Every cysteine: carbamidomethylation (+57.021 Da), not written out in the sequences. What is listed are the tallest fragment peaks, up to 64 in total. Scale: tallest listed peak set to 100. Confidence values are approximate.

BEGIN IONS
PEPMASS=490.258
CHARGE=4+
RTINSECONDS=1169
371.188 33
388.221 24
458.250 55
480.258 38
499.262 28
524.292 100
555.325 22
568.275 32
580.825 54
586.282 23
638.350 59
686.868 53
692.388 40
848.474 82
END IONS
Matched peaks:
  371.188 b_3
  458.250 y_13^3
  480.258 y_9-NH3^2
  524.292 y_10^2
  555.325 y_5
  568.275 b_5-H2O
  580.825 y_11^2
  586.282 b_5
  638.350 y_12^2
  686.868 y_13^2
  692.388 y_6
  848.474 y_8
First choice: IEQQSPDIAQGVHGHLTK, 90%
Molecular formula: C84H136N26O28 | Share of listed intensity explained: 92% | Bond coverage: 8 of 17 | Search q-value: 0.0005 | Residues the ladder does not order: I1-Q3, Q4-S5, A9-Q10, G11-V12, G14-K18

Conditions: The sample derives from Arabidopsis thaliana. Experimental condition: material: rosette leaf, StrepTactin affinity eluate. Protease for the digest: trypsin. Which instrument? Q Exactive.